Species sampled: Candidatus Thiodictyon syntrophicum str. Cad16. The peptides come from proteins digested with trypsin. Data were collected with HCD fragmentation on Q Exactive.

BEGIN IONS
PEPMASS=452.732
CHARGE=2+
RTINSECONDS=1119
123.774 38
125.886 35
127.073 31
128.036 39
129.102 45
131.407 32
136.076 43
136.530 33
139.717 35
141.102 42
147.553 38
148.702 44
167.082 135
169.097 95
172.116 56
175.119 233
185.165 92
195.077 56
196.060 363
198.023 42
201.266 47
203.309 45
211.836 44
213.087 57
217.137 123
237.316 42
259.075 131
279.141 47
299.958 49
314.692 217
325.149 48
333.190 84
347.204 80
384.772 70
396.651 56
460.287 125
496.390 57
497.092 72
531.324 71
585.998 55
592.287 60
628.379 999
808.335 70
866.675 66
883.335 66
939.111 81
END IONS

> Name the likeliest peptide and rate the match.
EM(ox)PALTAR, 99%

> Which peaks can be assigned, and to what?
  175.12 y1 +R
  347.20 y3 +TA
  460.29 y4 +L
  531.32 y5 +A
  628.38 y6 +P
  314.69 y6++
  213.09 b2-CH4SO
  259.08 b2-H2O
  141.10 PA-CO internal
  169.10 PA internal

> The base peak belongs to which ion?
Ion y6 is the peak at m/z 628.379: the last 6 residues (PALTAR), charge 1+.

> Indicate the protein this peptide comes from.
Ni/Fe hydrogenase subunit alpha (THSYN_09530, A0A2K8U6F4), residues 53 to 60.